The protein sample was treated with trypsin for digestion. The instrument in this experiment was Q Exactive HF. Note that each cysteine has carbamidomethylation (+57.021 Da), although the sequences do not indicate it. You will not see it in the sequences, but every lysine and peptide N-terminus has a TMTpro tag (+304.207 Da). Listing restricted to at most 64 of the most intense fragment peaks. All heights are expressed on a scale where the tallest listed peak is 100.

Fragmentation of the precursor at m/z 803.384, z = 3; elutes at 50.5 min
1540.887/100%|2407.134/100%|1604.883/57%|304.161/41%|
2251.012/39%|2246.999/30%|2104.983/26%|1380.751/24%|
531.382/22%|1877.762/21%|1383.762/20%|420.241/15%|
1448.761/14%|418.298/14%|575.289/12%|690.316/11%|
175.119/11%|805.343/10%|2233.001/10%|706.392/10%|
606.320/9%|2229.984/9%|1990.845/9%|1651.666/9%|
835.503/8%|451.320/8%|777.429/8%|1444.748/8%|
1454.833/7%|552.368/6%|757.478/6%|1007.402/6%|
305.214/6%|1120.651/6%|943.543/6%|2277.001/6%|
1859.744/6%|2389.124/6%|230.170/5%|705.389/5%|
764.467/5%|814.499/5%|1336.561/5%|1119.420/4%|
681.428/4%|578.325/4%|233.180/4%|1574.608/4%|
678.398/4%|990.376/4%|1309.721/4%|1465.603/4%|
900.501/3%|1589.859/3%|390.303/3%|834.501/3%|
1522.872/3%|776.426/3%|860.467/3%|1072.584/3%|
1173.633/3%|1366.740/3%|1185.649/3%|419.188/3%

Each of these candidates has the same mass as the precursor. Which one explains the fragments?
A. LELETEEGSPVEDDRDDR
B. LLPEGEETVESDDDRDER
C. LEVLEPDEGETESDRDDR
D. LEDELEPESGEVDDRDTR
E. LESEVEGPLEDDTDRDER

LLPEGEETVESDDDRDER, candidate B. Matched b and y ion counts: 3 for A, 20 for B, 3 for C, 3 for D and 8 for E.

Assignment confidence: very strong
Assigned peaks: y1 = 175.119, y2 = 304.161, y3 = 419.188, y4 = 575.289, y5 = 690.316, y6 = 805.343, y8 = 1007.402, y11 = 1336.561, y12 = 1465.603, y14 = 1651.666, y16 = 1877.762, y17 = 1990.845, b1 = 418.298, b2 = 531.382, b4 = 757.478, b5 = 814.499, b6 = 943.543, b7 = 1072.584, b8 = 1173.633, b16 = 2104.983, y8-NH3 = 990.376, y9-NH3 = 1119.420, y16-H2O = 1859.744, a1 = 390.303, tag ion = 305.214